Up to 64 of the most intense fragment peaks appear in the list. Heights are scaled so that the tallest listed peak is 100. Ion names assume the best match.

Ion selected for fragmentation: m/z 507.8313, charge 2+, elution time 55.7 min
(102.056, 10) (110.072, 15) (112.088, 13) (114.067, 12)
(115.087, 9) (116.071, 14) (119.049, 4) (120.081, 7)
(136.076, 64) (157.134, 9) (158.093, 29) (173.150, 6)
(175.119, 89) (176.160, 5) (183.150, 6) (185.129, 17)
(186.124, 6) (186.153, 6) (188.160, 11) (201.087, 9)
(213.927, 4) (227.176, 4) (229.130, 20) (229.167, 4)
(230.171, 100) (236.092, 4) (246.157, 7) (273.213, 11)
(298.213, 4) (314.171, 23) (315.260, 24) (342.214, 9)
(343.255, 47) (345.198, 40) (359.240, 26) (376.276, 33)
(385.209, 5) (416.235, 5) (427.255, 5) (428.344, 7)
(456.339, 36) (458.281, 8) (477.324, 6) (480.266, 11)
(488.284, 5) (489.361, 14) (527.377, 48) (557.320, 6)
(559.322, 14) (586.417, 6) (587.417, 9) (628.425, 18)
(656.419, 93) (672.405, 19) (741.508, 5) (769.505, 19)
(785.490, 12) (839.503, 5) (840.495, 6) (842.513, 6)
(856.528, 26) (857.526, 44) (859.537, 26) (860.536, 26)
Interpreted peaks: y1 +R 175.12, y2 +A 246.16, y3 +L 359.24, y4 +E 488.28, y5 +A 559.32, y6 +I 672.41, b1 +[TMT6plex]-L 343.26, b2 +I 456.34, b3 +A 527.38, b4 +E 656.42, b5 +L 769.51, y1-NH3 158.09, y2-NH3 229.13, y3-NH3 342.21, a1 315.26, a2 428.34, a4 628.43, a5 741.51, int IA-CO 157.13, int IA 185.13, int AE 201.09, int IAE 314.17, int AELA 385.21, int IAEL 427.26, immonium E 102.06, immonium R-NH3 112.09, intact tag 230.17
Peptide candidates:
- [TMT6plex]-LIAELAR (0.95)
Elemental formula: C43[13C]4H84N11[15N]O12
Calculated monoisotopic mass: 1013.6436 Da
Error: +4.4 ppm
Intensity explained: 59%
Cleavages seen: 6 of 6
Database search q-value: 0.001

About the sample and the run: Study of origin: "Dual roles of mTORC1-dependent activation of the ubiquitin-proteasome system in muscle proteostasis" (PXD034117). Species sampled: Mus musculus. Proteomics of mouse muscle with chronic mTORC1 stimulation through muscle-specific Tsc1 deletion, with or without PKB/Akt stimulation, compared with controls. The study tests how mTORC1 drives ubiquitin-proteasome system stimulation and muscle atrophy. Conditions of this sample: material: skeletal muscle. Digestion enzyme: trypsin. Recorded on Q Exactive HF.